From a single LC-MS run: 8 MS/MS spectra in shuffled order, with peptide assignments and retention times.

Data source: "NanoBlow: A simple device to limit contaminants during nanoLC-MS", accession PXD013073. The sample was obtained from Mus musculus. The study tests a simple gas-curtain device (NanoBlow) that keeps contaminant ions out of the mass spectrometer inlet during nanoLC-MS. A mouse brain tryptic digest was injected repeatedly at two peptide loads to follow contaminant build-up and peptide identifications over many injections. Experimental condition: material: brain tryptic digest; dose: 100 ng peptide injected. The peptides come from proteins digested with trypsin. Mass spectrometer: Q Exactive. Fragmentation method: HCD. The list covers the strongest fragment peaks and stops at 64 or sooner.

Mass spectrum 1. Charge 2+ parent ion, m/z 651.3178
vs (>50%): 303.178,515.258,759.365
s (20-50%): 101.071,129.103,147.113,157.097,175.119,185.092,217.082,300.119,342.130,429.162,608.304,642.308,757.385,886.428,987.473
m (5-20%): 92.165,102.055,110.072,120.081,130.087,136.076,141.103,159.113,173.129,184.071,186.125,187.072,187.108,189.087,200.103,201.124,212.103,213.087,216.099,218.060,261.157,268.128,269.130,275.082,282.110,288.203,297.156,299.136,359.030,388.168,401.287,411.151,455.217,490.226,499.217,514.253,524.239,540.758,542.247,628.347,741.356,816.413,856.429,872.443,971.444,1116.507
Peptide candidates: {"VSQTEEIPDQR": "99%"}
Matched peaks: 175.119 y1 +R | 303.178 y2 +Q | 515.258 y4 +PD | 628.347 y5 +I | 757.385 y6 +E | 886.428 y7 +E | 987.473 y8 +T | 187.108 b2 +VS | 297.156 b3-H2O | 159.113 a2 | 455.217 int(EIPD) | 101.071 Q immonium | 102.055 E immonium
RT (min): 26.2

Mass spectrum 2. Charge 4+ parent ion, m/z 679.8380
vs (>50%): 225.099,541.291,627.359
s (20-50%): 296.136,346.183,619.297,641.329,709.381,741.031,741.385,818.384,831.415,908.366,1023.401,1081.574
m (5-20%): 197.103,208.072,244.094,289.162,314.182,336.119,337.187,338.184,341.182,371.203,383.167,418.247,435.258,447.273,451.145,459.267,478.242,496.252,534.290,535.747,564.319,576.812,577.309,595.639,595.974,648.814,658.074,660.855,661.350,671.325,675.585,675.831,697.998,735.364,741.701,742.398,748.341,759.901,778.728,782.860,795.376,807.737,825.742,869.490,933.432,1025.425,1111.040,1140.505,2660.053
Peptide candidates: {"SHASLPSDHHETPPAAPDKNPQNIR": "99%"}
Matched peaks: 627.359 y5 | 314.182 y5++ | 371.203 y6++ +N | 869.490 y7 +K | 1081.574 y9 +PD | 541.291 y9++ | 576.812 y10++ +A | 660.855 y12++ +PA | 709.381 y13++ +P | 759.901 y14++ +T | 595.639 y16+++ +HE | 641.329 y17+++ +H | 1111.040 y20++ +PSD | 741.031 y20+++ | 778.728 y21+++ +L | 807.737 y22+++ +S | 831.415 y23+++ +A | 658.074 y24++++ +H | 225.099 b2 +SH | 296.136 b3 +A | 383.167 b4 +S | 496.252 b5 +L | 782.860 b15++ | 818.384 b16++ +A | 478.242 b5-H2O | 197.103 a2 | 675.585 p-NH3++++ | 337.187 int(PPAA) | 341.182 int(PDK) | 577.309 y10++ 13C | 595.974 y16+++ 13C | 675.831 p-NH3++++ 13C
RT (min): 29.3

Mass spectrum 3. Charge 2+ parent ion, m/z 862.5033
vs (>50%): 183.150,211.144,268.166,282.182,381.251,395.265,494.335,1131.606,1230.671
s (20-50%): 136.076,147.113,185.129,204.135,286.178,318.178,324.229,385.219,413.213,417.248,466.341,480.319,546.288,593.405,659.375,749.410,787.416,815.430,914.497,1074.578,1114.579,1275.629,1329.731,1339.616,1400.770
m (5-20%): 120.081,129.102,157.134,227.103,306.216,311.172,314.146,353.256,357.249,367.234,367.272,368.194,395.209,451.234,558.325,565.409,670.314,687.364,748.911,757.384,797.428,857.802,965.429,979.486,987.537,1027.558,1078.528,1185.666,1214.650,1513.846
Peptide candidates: {"LPLAVVGSNTIIEVNGK": "99%"}
Matched peaks: 147.113 y1 +K | 204.135 y2 +G | 318.178 y3 +N | 417.248 y4 +V | 546.288 y5 +E | 659.375 y6 +I | 987.537 y9 +NTI | 1074.578 y10 +S | 1131.606 y11 +G | 1230.671 y12 +V | 1329.731 y13 +V | 1400.770 y14 +A | 1513.846 y15 +L | 211.144 b2 +LP | 324.229 b3 +L | 395.265 b4 +A | 494.335 b5 +V | 593.405 b6 +V | 129.102 y1-H2O | 1114.579 y11-NH3 | 748.911 y15-NH3++ | 306.216 b3-H2O | 183.150 a2 | 367.272 a4 | 466.341 a5 | 565.409 a6 | 157.134 int(LA-CO) | 185.129 int(LA) | 282.182 int(PLA) | 381.251 int(PLAV) | 480.319 int(PLAVV) | 749.410 y15-NH3++ 13C
RT (min): 81.5

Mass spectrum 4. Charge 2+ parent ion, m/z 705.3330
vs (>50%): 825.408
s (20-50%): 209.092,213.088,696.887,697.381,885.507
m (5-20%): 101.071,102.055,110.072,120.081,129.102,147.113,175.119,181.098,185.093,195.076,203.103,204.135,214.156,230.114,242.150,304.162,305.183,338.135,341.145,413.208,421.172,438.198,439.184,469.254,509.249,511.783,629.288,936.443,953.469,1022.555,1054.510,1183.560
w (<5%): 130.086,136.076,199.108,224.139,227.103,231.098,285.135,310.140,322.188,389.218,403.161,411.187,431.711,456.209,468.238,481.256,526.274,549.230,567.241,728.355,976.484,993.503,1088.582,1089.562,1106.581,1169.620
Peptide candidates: {"EPETQPVC[+57.0215]FFR": "99%"}
Matched peaks: 175.119 y1 +R | 322.188 y2 +F | 469.254 y3 +F | 629.288 y4 +C[+57.0215] | 728.355 y5 +V | 825.408 y6 +P | 413.208 y6++ | 953.469 y7 +Q | 1054.510 y8 +T | 1183.560 y9 +E | 227.103 b2 +EP | 936.443 y7-NH3 | 209.092 b2-H2O | 338.135 b3-H2O | 439.184 b4-H2O | 567.241 b5-H2O | 102.055 a1 | 199.108 a2 | 203.103 int(ET-CO) | 213.088 int(ET-H2O) | 230.114 int(TQ) | 231.098 int(ET) | 456.209 int(PETQ) | 101.071 Q immonium | 120.081 F immonium
Another precursor seems to contribute: QLFHPEQLITGK/2 at m/z 705.89, with 147.113 y1 | 204.135 y2 | 242.150 b2 | 305.183 y3 | 389.218 b3 | 526.274 b4 | 885.507 y8
RT (min): 60.2

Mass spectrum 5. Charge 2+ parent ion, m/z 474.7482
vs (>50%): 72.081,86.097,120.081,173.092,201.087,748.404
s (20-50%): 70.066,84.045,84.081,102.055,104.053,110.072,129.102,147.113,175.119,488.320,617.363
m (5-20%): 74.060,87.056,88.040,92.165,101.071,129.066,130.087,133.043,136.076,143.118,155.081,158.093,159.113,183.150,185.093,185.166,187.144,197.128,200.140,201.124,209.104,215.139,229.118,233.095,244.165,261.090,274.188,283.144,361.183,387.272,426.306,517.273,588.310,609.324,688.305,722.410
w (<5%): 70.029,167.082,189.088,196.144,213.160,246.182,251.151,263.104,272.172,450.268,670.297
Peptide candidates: {"AEMETLVR": "99%"}
Matched peaks: 175.119 y1 +R | 274.188 y2 +V | 387.272 y3 +L | 488.320 y4 +T | 617.363 y5 +E | 748.404 y6 +M | 201.087 b2 +AE | 158.093 y1-NH3 | 173.092 a2 | 185.166 int(LV-CO) | 187.144 int(TL-CO) | 197.128 int(TL-H2O) | 213.160 int(LV) | 215.139 int(TL) | 233.095 int(EM-CO) | 261.090 int(EM) | 72.081 V immonium | 74.060 T immonium | 84.045 E-H2O immonium | 86.097 L/I immonium | 102.055 E immonium | 104.053 M immonium
RT (min): 36.1

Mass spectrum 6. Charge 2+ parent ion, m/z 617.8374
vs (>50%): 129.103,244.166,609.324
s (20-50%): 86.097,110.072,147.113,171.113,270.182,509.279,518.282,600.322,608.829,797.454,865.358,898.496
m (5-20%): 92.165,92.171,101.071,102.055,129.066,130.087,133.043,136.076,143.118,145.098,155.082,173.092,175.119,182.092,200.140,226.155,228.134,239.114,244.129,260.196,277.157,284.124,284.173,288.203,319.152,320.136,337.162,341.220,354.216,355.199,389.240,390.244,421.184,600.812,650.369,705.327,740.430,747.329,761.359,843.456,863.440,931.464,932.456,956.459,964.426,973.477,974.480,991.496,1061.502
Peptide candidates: {"QAHTGPSALQPK": "99%"}
Matched peaks: 147.113 y1 +K | 244.166 y2 +P | 740.430 y7 | 797.454 y8 +G | 898.496 y9 +T | 518.282 y10++ +H | 337.162 b3 +QAH | 863.440 b9 | 991.496 b10 +Q | 129.103 y1-H2O | 130.087 y1-NH3 | 226.155 y2-H2O | 354.216 y3-H2O | 355.199 y3-NH3 | 509.279 y10-H2O++ | 182.092 b2-H2O | 319.152 b3-H2O | 320.136 b3-NH3 | 421.184 b4-NH3 | 973.477 b10-H2O | 101.071 a1 | 608.829 p-H2O++ | 609.324 p-NH3++ | 155.082 int(GP) | 239.114 int(HT) | 86.097 L/I immonium | 110.072 H immonium
RT (min): 17.7

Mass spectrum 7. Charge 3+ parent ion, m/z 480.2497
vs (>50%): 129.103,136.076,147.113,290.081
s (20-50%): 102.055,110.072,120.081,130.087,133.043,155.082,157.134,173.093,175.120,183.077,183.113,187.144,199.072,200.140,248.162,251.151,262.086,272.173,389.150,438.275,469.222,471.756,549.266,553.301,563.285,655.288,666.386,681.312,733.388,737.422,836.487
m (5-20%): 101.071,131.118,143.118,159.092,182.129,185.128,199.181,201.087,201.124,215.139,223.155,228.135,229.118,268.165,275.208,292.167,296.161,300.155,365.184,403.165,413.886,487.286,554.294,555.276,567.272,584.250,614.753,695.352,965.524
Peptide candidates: {"EAIC[+57.0215]EVALDYKK": "99%"}
Matched peaks: 147.113 y1 +K | 275.208 y2 +K | 438.275 y3 +Y | 553.301 y4 +D | 666.386 y5 +L | 737.422 y6 +A | 836.487 y7 +V | 965.524 y8 +E | 563.285 y9++ +C[+57.0215] | 201.087 b2 +EA | 129.103 y1-H2O | 130.087 y1-NH3 | 183.077 b2-H2O | 296.161 b3-H2O | 102.055 a1 | 173.093 a2 | 300.155 int(EVA) | 389.150 int(C[+57.0215]EV) | 403.165 int(IC[+57.0215]E) | 133.043 C(cam) immonium | 136.076 Y immonium
Another precursor seems to contribute: HIMGQNVADYMR/3 at m/z 478.89, with 175.120 y1 | 251.151 b2 | 469.222 y3 | 567.272 b5 | 584.250 y4 | 655.288 y5 | 681.312 b6
RT (min): 45.9

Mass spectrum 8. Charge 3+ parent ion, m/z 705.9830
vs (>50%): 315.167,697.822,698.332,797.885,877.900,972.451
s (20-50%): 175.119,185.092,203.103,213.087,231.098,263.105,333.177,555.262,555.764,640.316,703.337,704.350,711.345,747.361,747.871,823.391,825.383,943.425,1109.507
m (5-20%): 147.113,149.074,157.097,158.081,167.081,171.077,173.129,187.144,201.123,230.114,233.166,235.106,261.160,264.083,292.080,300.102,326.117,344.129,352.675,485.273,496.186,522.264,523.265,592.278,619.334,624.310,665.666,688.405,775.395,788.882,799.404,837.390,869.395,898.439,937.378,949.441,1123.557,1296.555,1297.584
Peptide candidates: {"ETMC[+57.0215]TVDGLHFNSTYNAR": "99%"}
Matched peaks: 175.119 y1 +R | 523.265 y4 +YNA | 624.310 y5 +T | 711.345 y6 +S | 825.383 y7 +N | 972.451 y8 +F | 1109.507 y9 +H | 555.262 y9++ | 640.316 y11++ +GL | 697.822 y12++ +D | 747.361 y13++ +V | 797.885 y14++ +T | 877.900 y15++ +C[+57.0215] | 943.425 y16++ +M | 231.098 b2 +ET | 788.882 y14-H2O++ | 869.395 y15-NH3++ | 213.087 b2-H2O | 344.129 b3-H2O | 203.103 a2 | 173.129 int(TV-CO) | 201.123 int(TV) | 264.083 int(MC[+57.0215]-CO) | 292.080 int(MC[+57.0215]) | 555.764 y9++ 13C
RT (min): 55.5